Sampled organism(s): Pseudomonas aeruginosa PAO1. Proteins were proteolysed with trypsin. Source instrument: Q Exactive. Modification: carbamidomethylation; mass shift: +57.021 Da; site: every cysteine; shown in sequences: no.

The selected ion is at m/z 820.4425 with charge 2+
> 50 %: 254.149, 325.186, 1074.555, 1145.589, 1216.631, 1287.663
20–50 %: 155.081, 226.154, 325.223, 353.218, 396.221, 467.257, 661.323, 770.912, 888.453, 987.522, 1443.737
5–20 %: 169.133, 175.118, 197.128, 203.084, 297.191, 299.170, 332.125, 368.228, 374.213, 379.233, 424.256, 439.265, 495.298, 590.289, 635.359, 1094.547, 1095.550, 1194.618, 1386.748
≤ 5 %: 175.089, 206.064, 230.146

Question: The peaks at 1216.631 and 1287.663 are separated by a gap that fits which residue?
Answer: The match is alanine (A): gap 71.032, residue mass 71.037.

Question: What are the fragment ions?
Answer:
175.12  y1 +R
374.21  y3 +QA
590.29  y5 +SE
661.32  y6 +A
888.45  y8 +NL
987.52  y9 +V
1074.56  y10 +S
1145.59  y11 +A
1216.63  y12 +A
1287.66  y13 +A
1386.75  y14 +V
1443.74  y15 +G
770.91  y16(2+) +P
197.13  b2 +VP
254.15  b3 +G
353.22  b4 +V
424.26  b5 +A
495.30  b6 +A
635.36  b8-H2O
169.13  a2
226.15  a3
325.22  a4
155.08  internal-PG
299.17  internal-NLA
325.19  internal-PGVA
396.22  internal-PGVAA

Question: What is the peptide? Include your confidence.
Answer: VPGVAAASVNLASEQAR
Confidence: almost certain, 99%

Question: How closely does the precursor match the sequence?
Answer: Calc. m/z 820.4417, error +0.9 ppm.